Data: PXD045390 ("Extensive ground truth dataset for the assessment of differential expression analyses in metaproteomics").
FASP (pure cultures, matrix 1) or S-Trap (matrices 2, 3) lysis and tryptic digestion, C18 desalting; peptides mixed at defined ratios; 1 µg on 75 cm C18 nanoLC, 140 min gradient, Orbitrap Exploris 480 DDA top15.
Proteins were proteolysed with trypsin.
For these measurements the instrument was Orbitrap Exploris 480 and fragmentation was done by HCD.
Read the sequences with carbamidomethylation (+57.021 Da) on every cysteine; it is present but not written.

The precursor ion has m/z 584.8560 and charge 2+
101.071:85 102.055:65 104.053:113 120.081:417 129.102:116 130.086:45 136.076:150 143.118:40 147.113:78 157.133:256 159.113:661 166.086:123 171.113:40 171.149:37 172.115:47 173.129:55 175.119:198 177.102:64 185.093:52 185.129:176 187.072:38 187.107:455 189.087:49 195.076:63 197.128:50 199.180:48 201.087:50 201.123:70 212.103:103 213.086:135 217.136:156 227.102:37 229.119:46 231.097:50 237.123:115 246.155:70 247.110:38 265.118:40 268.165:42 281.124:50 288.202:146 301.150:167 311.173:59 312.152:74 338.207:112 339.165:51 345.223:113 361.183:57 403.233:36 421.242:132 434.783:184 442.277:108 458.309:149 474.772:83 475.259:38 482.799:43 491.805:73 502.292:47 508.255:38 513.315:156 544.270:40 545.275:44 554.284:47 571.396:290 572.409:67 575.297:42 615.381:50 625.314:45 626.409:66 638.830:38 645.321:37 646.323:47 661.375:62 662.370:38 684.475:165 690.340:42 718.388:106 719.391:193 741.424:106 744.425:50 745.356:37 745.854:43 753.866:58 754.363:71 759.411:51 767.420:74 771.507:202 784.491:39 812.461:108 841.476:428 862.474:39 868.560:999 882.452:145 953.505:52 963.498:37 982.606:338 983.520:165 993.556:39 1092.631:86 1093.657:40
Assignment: SVNPSILIVAR
Est. probability: 99%
PTMs: none
Chemical formula: C52H93N15O15
Precursor mass error: -0.1 ppm
Bonds covered: 9 of 10
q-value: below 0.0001
Order taken from the database: S1-V2
Fragment matches: {"y1": 175.119, "y2": 246.155, "y3": 345.223, "y4": 458.309, "y5": 571.396, "y6": 684.475, "y7": 771.507, "y8": 868.560, "y8++": 434.783, "y9": 982.606, "y9++": 491.805, "b2": 187.107, "b3": 301.150, "y9-H2O++": 482.799, "a2": 159.113, "internal VNP": 311.173}
Probable second peptide in the scan: ETVPEIVDIR/2 at m/z 585.82, with b2 231.097, y2 288.202, y3 403.233, y5 615.381, y6 744.425, y7 841.476